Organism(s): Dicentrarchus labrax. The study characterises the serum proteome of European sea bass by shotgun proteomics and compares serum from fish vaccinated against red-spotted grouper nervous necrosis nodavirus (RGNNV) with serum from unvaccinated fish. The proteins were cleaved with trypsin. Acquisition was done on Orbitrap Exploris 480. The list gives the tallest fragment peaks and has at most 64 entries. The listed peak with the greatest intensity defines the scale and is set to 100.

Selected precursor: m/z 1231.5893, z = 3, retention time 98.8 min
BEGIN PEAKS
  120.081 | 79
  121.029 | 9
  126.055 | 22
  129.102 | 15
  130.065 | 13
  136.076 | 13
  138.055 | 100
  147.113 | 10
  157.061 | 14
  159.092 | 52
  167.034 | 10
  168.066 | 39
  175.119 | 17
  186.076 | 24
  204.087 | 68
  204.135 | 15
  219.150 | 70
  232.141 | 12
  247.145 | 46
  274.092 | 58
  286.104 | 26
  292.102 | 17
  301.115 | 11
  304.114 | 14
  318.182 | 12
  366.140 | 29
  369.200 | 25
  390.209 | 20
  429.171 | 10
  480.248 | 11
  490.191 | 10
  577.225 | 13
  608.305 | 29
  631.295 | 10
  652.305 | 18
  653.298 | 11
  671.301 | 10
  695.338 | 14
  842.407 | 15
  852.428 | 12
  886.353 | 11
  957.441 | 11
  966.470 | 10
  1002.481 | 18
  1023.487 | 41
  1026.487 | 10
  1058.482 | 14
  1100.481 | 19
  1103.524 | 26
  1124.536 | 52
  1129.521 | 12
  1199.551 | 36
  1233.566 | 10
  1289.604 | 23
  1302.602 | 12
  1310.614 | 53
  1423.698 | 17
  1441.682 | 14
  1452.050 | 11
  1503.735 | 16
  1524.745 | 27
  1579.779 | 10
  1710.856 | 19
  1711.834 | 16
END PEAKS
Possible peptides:
1) GTHGSGSNGMTLVLEQGDQISVTLWTGNSIFDQSR - 90%
Modifications: none | Molecular formula: C156H246N46O56S | Matched intensity: 36% | Backbone bonds with an ion: 15 of 34 | Protein: C1q domain-containing protein (LOC127368400, A0A8P4KRU9) | Organism: Dicentrarchus labrax
Peak annotations:
BEGIN PEAKS
  120.081 | 79 <immonium F>
  121.029 | 9 <?>
  126.055 | 22 <?>
  129.102 | 15 <?>
  130.065 | 13 <?>
  136.076 | 13 <?>
  138.055 | 100 <?>
  147.113 | 10 <?>
  157.061 | 14 <?>
  159.092 | 52 <immonium W>
  167.034 | 10 <?>
  168.066 | 39 <?>
  175.119 | 17 <y1>
  186.076 | 24 <?>
  204.087 | 68 <?>
  204.135 | 15 <?>
  219.150 | 70 <?>
  232.141 | 12 <?>
  247.145 | 46 <?>
  274.092 | 58 <?>
  286.104 | 26 <?>
  292.102 | 17 <?>
  301.115 | 11 <QGD internal>
  304.114 | 14 <?>
  318.182 | 12 <?>
  366.140 | 29 <?>
  369.200 | 25 <?>
  390.209 | 20 <y3>
  429.171 | 10 <QGDQ internal>
  480.248 | 11 <?>
  490.191 | 10 <?>
  577.225 | 13 <?>
  608.305 | 29 <?>
  631.295 | 10 <?>
  652.305 | 18 <y5>
  653.298 | 11 <?>
  671.301 | 10 <?>
  695.338 | 14 <?>
  842.407 | 15 <?>
  852.428 | 12 <y7>
  886.353 | 11 <b10>
  957.441 | 11 <?>
  966.470 | 10 <y8>
  1002.481 | 18 <?>
  1023.487 | 41 <y9>
  1026.487 | 10 <b21-H2O++>
  1058.482 | 14 <?>
  1100.481 | 19 <b12>
  1103.524 | 26 <?>
  1124.536 | 52 <y10>
  1129.521 | 12 <?>
  1199.551 | 36 <b13>
  1233.566 | 10 <?>
  1289.604 | 23 <?>
  1302.602 | 12 <?>
  1310.614 | 53 <y11>
  1423.698 | 17 <y12>
  1441.682 | 14 <b15>
  1452.050 | 11 <?>
  1503.735 | 16 <?>
  1524.745 | 27 <y13>
  1579.779 | 10 <?>
  1710.856 | 19 <y15>
  1711.834 | 16 <?>
END PEAKS